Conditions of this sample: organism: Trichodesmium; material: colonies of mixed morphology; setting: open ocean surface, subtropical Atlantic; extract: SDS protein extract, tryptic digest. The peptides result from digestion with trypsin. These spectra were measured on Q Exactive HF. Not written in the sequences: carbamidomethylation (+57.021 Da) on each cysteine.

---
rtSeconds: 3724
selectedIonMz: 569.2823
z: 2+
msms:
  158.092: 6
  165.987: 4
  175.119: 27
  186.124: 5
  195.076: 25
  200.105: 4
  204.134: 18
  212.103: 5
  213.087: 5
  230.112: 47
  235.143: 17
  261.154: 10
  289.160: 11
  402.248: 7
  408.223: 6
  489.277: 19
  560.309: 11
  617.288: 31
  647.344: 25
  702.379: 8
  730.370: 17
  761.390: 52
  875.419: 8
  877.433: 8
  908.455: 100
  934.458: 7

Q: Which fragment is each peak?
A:
m/z 158.09: y1-NH3
m/z 175.12: y1
m/z 212.10: b2-H2O
m/z 213.09: b2-NH3
m/z 230.11: b2
m/z 289.16: y2
m/z 402.25: y3
m/z 489.28: y4
m/z 560.31: y5
m/z 647.34: y6
m/z 761.39: y7
m/z 908.46: y8

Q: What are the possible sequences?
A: TQFNSASLNR
Confidence: good, 90%

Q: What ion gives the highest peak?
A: The annotation at m/z 908.455 is y8, which stands for the last 8 residues (FNSASLNR), charge 1+.

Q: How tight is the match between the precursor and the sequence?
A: Taking 569.2860 as the calculated m/z, the error equals -6.5 ppm.